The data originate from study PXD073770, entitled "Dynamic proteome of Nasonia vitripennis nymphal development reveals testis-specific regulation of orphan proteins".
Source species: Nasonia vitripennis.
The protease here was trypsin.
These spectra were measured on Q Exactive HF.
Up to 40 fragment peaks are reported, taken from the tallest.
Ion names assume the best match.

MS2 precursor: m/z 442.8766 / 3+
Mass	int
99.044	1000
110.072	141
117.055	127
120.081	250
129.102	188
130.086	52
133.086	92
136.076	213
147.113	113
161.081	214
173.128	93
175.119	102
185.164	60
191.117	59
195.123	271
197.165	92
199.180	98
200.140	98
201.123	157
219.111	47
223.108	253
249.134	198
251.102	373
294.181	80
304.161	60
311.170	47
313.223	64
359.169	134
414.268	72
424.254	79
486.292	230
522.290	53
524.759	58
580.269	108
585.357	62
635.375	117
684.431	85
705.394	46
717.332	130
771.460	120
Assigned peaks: 175.119 = y1 +R; 304.161 = y2 +E; 580.269 = y4 +FE; 717.332 = y5 +H; 359.169 = y5++; 524.759 = y8++ +AFI; 251.102 = a2; 110.072 = immonium H; 120.081 = immonium F; 136.076 = immonium Y
Rank 1: DYAFIHFEER
Certainty: 99%
Mods: none
Monoisotopic mass: 1325.6041 Da
Matched intensity: 27%
Cleavages seen: 5 of 9
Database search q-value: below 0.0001